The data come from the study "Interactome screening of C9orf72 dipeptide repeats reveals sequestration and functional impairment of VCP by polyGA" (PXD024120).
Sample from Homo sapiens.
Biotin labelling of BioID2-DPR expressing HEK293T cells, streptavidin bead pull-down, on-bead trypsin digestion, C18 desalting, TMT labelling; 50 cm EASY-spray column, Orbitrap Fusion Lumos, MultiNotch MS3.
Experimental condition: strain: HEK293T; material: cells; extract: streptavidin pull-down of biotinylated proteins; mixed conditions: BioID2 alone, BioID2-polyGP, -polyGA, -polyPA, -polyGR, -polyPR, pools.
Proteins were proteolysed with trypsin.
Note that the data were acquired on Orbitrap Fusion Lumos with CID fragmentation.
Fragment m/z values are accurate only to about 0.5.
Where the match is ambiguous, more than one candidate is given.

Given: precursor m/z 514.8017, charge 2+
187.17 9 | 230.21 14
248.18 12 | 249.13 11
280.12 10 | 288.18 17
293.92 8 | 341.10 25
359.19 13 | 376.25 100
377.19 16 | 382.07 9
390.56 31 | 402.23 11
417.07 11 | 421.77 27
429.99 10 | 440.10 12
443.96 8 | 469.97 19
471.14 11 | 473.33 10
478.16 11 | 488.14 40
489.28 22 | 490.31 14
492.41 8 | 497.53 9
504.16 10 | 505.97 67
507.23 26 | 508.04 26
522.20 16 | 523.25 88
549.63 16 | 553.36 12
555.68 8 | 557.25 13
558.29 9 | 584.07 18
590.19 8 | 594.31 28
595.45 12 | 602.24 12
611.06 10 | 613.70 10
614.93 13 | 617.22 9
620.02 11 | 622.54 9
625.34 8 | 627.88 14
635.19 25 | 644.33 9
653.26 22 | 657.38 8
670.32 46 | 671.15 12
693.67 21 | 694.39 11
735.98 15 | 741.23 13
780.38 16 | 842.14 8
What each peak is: y1+ = 376.25, y2+ = 523.25, precursor-H2O++ = 505.97, y3+ = 670.32, b5-H2O+ = 488.14, b4-H2O+ = 341.10, b6+ = 653.26, b3+ = 288.18, y1+ isotope = 377.19, b4+ or y1-NH3+ = 359.19, y3+ isotope = 671.15, b2+ = 187.17
Putative peptide: SVTAFFK(tmt)
Conf.: 0.99
Modifications: a TMT 6/10/11-plex tag on K7; Theoretical neutral mass: 1027.5905 Da; Mass error: -1.6 ppm; Share of listed intensity explained: 39%; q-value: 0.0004; Neutral mass: 1027.589 Da; Order not fixed by the main ion series: S1-V2